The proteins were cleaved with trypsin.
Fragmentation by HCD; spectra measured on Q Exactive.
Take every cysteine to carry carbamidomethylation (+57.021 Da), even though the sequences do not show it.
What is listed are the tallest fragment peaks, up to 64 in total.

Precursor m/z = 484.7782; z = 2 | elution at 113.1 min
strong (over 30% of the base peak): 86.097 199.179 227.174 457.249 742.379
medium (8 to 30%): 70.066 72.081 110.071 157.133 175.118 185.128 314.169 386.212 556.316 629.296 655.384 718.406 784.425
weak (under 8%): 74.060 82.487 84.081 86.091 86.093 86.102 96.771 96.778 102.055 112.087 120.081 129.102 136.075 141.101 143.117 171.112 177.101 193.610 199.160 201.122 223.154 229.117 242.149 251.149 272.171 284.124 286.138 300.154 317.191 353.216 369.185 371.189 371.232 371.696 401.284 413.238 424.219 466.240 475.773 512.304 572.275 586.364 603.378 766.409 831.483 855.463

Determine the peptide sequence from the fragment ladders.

The precursor's neutral mass is 967.542 Da, given m/z 484.7782 and charge 2+.

y ions: C-terminus first, starting mass water plus a proton (19.018):
y1 175.118: +156.100 = R
y ion 457.249: +282.131 = an unresolved gap
y ion 572.275: +115.026 = D
y ion 629.296: +57.021 = G
y ion 742.379: +113.083 = L/I
y ion 855.463: +113.084 = L/I
From the final y ion to the full peptide (MH+): 113.09 = L/I

b ions read from the N-terminal end; the starting point is a proton (1.007):
b2 227.174: +226.167 = a mass that would fit L/I + L/I
b ion 512.304: +285.130 = a gap consistent with E + R, or V + W

What the steps support is LLLGD{282.131}R; they leave the rest open. L stands for leucine or isoleucine, which have the same mass.

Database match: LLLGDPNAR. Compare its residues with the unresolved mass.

Gap 282.131 -> PNA (282.133)
The whole peptide comes to 967.545 Da, against 967.542 measured.

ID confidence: very high
Peak annotations:
70.07 imm P
86.10 imm L/I
112.09 imm R-17
143.12 int LG-28
171.11 int LG
175.12 y1
199.18 a2
227.17 b2
286.14 int LGD
371.70 y7^2
457.25 y4
475.77 precursor-18^2
512.30 b5
572.28 y5
629.30 y6
742.38 y7
855.46 y8